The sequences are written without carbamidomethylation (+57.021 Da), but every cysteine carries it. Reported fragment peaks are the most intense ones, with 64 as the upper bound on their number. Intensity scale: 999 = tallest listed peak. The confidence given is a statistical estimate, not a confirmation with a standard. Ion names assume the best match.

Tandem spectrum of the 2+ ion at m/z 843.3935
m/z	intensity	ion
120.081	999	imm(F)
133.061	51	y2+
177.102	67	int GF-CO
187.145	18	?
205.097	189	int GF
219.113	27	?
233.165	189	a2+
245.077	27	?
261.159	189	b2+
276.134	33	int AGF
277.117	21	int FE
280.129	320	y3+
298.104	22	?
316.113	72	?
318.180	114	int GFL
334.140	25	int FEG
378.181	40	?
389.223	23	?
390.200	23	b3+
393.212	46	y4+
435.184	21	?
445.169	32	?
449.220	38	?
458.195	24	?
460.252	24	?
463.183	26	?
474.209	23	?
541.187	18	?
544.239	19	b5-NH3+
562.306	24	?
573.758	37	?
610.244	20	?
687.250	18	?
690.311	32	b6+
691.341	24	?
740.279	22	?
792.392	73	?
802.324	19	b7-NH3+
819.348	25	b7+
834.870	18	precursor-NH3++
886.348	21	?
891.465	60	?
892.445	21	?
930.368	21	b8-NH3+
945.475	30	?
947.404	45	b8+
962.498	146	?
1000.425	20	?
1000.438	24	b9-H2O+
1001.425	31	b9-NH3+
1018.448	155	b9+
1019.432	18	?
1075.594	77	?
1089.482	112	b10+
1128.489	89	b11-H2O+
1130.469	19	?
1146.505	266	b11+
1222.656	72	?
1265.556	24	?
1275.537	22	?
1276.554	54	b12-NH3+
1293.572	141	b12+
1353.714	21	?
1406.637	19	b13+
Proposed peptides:
  LFEGNEEQAAGFLFGG (prob. 99%)
PTMs: none
Elemental formula: C77H108N18O25
Bond coverage: 11 of 15
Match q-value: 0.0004
Measured neutral mass: 1684.772 Da

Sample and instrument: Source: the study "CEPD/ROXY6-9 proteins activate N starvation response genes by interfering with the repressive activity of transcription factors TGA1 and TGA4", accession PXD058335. Sample source (organism): Arabidopsis thaliana. Experimental condition: strain: Col-0; material: root; treatment: biotin 150 µM, 1 h; extract: streptavidin pull-down of biotinylated proteins. The peptides come from proteins digested with trypsin. Note that the instrument was Q Exactive HF. Where isotope peaks gave a fragment's charge, it was converted to its singly charged m/z.